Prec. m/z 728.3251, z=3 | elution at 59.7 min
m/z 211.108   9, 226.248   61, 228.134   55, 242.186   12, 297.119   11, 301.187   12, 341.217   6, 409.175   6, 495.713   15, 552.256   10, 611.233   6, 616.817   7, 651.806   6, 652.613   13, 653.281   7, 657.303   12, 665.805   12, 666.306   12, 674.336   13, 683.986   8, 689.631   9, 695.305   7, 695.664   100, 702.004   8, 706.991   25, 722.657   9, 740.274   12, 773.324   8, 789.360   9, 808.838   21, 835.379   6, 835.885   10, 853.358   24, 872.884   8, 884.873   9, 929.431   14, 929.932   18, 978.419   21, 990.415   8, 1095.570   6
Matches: {"VQLKAS[Phospho]EDELHLESDM[Oxidation]DK": "secure, 99%"}
Explained intensity: 73%
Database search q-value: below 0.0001
Precursor neutral mass: 2181.953 Da
Order not shown by the fragments: K4-E9, S14-D15, M16-K18
Peak annotations: 211.108 b2-17, 228.134 b2, 242.186 int LK, 297.119 y5-18^2, 341.217 b3, 409.175 y3, 495.713 y8^2, 552.256 y9^2, 611.233 y5, 616.817 b11-98^2, 652.613 y16^3, 665.805 b11^2, 666.306 b11^2 13C, 695.305 y17^3, 695.664 precursor-98^3, 706.991 precursor-64^3, 740.274 y6, 773.324 y13-98^2, 789.360 y7-64, 808.838 y14-98^2, 853.358 y7, 872.884 y15-98^2, 929.431 y16-98^2, 929.932 y16-98^2 13C, 978.419 y16^2, 990.415 y8, 1095.570 b10-98

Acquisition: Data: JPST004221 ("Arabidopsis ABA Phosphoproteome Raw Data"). Organism(s): Arabidopsis thaliana. Sample details: strain: Col-0; genotype: wild type; material: root; treatment: abscisic acid (ABA); dose: 50 µM; time: 0 min; extract: phosphopeptide enrichment (HAMMOC). Cleaved with trypsin. Setup: Q Exactive, HCD.